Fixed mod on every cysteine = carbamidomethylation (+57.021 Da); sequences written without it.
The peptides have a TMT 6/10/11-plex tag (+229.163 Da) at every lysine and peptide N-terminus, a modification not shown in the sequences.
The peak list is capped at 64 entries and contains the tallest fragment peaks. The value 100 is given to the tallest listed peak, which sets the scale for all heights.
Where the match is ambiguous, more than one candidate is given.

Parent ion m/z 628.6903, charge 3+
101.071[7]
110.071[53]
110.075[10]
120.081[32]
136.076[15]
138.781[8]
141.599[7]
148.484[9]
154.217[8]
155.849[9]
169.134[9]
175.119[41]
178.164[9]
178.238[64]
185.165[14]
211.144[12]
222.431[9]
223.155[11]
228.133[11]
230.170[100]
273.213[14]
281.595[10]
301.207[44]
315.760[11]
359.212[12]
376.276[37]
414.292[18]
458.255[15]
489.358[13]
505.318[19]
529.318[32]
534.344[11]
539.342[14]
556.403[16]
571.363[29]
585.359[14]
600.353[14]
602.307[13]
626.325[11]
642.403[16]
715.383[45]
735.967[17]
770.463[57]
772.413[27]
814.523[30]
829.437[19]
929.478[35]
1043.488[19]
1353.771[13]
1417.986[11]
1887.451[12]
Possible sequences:
1. LLDAQLATGGLVCPAR (prob. 98%)
Modifications: only the fixed ones | Elemental formula: C79[13C]4H143N22[15N]O24S | Monoisotopic mass: 1883.0502 Da | Precursor error: -0.6 ppm | Bonds covered: 8 of 15 | Species: Felis catus | Measured neutral mass: 1883.049 Da | Stretches of unproven order: L1-D3, L6-T8, V12-A15
Peak identities: {"Imm-Q": 101.071, "y1": 175.119, "GGL internal": 228.133, "whole tag": 230.170, "b3": 571.363, "y5": 602.307, "b4": 642.403, "y6": 715.383, "b5": 770.463, "y7": 772.413, "y8": 829.437}

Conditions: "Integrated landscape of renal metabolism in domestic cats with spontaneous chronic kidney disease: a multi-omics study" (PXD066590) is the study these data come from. Sampled organism(s): Felis catus. Recorded for this sample: material: kidney medulla. Proteolysis was carried out with trypsin. The mass spectrometer used for acquisition was Orbitrap Fusion Lumos.